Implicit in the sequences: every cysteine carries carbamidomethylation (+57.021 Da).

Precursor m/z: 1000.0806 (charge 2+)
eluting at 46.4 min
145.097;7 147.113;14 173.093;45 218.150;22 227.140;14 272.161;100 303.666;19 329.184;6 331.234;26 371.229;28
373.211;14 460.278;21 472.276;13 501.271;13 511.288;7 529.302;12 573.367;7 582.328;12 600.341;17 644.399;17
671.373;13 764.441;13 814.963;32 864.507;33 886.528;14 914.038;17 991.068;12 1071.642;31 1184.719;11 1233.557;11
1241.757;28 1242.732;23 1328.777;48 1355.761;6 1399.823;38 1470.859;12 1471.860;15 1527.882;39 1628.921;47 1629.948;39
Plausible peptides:
* TAVVTGAASGIGKEIALELAK | 0.99
Modified residues: none
Formula: C88H155N23O29
Calculated monoisotopic mass: 1998.1361 Da
Precursor error: +5.3 ppm
Share of listed intensity explained: 85%
Bonds covered: 17 of 20
Order not fixed by the main ion series: T1-A2, G12-K13, E14-I15
What each peak is:
145.097: a2
147.113: y1
173.093: b2
218.150: y2
272.161: b3
329.184: internal VTGA
331.234: y3
371.229: b4
460.278: y4
472.276: b5
511.288: b6-H2O
529.302: b6
573.367: y5
582.328: b7-H2O
600.341: b7
644.399: y6
671.373: b8
764.441: y16^2
814.963: y17^2
864.507: y18^2
886.528: y8
914.038: y19^2
991.068: precursor-H2O^2
1071.642: y10
1184.719: y11
1241.757: y12
1328.777: y13
1355.761: b15
1399.823: y14
1470.859: y15
1471.860: y15 iso1
1527.882: y16
1628.921: y17

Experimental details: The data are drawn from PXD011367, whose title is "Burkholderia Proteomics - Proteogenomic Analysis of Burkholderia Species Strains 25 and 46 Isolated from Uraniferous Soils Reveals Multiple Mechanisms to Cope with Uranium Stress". This sample is of Burkholderia sp. H5.7(2011) origin. Conditions of this sample: strain: SRS-46; genome: SAMN08567954; material: cells; treatment: untreated (no uranium); dose: 0 µM uranium; time: 1 day; medium: 4 M medium with 0.04% yeast extract. The sample was digested using trypsin. Data acquired on Q Exactive.